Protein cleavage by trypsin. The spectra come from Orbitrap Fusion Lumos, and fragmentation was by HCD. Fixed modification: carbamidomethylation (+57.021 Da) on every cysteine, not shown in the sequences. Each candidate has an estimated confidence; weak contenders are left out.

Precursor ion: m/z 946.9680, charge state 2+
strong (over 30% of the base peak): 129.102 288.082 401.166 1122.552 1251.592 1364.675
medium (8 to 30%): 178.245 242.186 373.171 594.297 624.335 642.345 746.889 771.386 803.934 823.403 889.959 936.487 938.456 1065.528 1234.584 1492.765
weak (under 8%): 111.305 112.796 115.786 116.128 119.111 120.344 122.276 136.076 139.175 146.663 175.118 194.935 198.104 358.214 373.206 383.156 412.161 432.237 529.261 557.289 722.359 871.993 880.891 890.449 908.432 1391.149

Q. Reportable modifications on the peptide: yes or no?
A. Yes; deamidation on N1.

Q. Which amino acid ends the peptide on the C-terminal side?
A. The residue is arginine (R).

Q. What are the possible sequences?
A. N[Deamidated]GDLKIEGEITQYQQR - 95%

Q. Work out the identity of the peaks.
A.
175.12	y1+
594.30	y4+
722.36	y5+
823.40	y6+
936.49	y7+
1065.53	y8+
1122.55	y9+
1251.59	y10+
1364.68	y11+
1492.77	y12+
746.89	y12++
288.08	b3+
401.17	b4+
529.26	b5+
642.35	b6+
771.39	b7+
383.16	b4-H2O+
624.34	b6-H2O+
373.17	a4+
938.46	p-NH3++
242.19	internal LK
136.08	Y immonium

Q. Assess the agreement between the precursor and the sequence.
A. Using the theoretical m/z of 946.9711, one obtains an error of -3.2 ppm.

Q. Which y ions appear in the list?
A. y1, y4, y5, y6, y7, y8, y9, y10, y11 and y12.

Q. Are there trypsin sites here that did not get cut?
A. 1: after K5.